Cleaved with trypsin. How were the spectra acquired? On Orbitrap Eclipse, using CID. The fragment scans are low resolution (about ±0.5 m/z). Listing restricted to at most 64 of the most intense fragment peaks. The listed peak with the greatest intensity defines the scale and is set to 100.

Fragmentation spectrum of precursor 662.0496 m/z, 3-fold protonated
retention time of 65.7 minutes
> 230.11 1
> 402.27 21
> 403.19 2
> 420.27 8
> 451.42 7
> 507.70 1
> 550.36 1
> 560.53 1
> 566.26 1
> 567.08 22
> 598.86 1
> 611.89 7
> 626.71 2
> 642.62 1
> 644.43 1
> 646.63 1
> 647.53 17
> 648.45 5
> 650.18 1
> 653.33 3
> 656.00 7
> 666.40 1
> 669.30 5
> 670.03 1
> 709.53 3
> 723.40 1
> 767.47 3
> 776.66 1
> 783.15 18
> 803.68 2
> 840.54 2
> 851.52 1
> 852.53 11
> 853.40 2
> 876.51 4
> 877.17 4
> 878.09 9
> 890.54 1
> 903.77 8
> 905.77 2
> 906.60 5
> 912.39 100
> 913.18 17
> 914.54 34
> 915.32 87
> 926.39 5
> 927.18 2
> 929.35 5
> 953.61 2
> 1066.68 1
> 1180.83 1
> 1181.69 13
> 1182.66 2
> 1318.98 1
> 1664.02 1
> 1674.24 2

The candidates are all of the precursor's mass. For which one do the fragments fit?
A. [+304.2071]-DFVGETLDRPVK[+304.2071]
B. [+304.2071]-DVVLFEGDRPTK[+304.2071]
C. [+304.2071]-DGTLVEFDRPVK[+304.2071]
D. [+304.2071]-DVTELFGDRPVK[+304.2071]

Answer: A, [+304.2071]-DFVGETLDRPVK[+304.2071]. The matched b and y ions number 18 for A, 6 for B, 11 for C and 11 for D.

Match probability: 0.99
Explained peaks: y4++ 402.27, b1 420.27, y1 451.42, y7++ 567.08, y3 647.53, b9++ 669.30, b11++ 767.47, y11++ 783.15, b5 852.53, b5 isotope 853.40, b6 953.61, b7 1066.68, b8 1181.69, b8 isotope 1182.66